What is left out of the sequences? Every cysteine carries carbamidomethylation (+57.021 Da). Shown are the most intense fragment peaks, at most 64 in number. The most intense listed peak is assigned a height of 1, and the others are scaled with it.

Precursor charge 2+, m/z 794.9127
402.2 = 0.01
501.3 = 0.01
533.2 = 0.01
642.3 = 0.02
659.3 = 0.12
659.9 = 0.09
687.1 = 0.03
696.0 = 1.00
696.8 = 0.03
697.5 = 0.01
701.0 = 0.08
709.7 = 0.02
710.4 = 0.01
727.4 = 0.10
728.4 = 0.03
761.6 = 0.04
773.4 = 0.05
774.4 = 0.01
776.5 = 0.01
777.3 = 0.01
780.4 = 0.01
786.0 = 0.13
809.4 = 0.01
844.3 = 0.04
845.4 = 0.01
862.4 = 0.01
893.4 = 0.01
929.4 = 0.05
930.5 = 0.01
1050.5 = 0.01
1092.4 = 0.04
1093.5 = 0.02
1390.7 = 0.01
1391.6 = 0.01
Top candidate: IGTPQYMAPEVVQR
Probability correct: 99%
Mods: none; Chemical formula: C70H113N19O21S; Mass error: +1.8 ppm; Explained intensity: 36%; Residues the ladder does not order: I1-G2, P4-Q5, M7-A8, P9-E10, V12-R14
Peak labels: prec-H2O²⁺ (786.0) | y11²⁺ (659.3) | y6 (727.4) | y12-H2O²⁺ (701.0) | y8 (929.4) | b7-H2O (773.4) | b8-H2O (844.3) | y9 (1092.4) | y6 M+1 (728.4) | y12²⁺ (709.7) | b6-H2O (642.3) | y9 M+1 (1093.5) | y8 M+1 (930.5) | b8 (862.4) | y3 (402.2) | y4 (501.3) | y7-H2O (780.4)

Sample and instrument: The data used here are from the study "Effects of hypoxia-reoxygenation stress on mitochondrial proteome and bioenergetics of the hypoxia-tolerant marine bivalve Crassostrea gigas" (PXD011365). Sample origin: Magallana gigas. Experimental condition: material: gill mitochondria; extract: phosphoprotein-enriched mitochondrial proteins. Digested with trypsin. Expect fragment mass errors of up to 0.5 m/z.